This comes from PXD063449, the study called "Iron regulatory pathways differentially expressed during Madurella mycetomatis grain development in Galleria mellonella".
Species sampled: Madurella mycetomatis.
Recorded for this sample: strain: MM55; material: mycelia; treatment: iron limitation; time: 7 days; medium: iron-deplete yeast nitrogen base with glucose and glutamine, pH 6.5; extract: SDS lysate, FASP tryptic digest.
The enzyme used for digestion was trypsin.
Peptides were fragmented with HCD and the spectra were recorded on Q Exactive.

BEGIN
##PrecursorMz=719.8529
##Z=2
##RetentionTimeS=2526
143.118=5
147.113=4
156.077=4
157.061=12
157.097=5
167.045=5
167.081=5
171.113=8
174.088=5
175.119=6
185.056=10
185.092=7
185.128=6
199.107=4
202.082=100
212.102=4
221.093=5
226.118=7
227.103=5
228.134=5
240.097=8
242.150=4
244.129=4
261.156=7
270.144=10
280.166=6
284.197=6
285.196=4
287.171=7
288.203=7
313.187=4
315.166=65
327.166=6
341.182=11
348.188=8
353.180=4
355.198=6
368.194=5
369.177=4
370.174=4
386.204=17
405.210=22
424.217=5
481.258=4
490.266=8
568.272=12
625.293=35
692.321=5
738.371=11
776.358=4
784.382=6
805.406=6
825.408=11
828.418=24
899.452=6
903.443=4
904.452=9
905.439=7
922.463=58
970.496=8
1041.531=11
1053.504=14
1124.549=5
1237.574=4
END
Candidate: SNLAMPSIGYGSNK 99%
Elemental formula: C61H99N17O21S | Calculated mass: 1437.6922 Da | Species: Madurella mycetomatis | Order not fixed by the main ion series: S1-N2
Fragment matches:
mz,ion
147.113,y1
261.156,y2
348.188,y3
405.210,y4
568.272,y5
625.293,y6
738.371,y7
825.408,y8
922.463,y9
1053.504,y10
1124.549,y11
202.082,b2
315.166,b3
386.204,b4
244.129,y2-NH3
904.452,y9-H2O
905.439,y9-NH3
185.056,b2-NH3
368.194,b4-H2O
369.177,b4-NH3
174.088,a2
287.171,a3
143.118,internal-IG-CO
157.097,internal-PS-CO
167.081,internal-PS-H2O
171.113,internal-IG
185.092,internal-PS
185.128,internal-LA
221.093,internal-GY
228.134,internal-NL
355.198,internal-PSIG